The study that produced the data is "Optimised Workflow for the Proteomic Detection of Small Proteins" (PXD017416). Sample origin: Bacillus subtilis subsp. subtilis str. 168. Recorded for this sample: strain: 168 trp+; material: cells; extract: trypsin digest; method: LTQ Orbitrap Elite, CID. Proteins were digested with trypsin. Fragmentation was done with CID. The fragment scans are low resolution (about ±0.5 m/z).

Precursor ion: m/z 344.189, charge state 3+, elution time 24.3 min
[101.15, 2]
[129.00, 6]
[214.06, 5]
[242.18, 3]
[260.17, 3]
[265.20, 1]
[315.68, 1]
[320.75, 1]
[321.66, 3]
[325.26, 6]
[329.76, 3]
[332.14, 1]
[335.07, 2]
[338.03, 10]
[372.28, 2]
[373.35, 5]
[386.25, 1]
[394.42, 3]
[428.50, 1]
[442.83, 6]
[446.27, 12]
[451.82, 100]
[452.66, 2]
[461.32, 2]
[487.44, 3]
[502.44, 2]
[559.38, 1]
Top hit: GADREELLK [99%]
Modifications: none | Monoisotopic mass: 1029.5455 Da | Bond coverage: 6 of 8 | Source protein: UPF0223 protein YktA (yktA, Q45497) | Protein positions: 33-41 | Neutral mass: 1029.545 Da | Order taken from the database: R4-E5, L8-K9
Fragment ions: 129.00: b2+, 242.18: y2-H2O+, 260.17: y2+, 329.76: b6++, 338.03: precursor-H2O+++, 373.35: y3+, 394.42: y6++, 451.82: y7++, 487.44: y8++, 502.44: y4+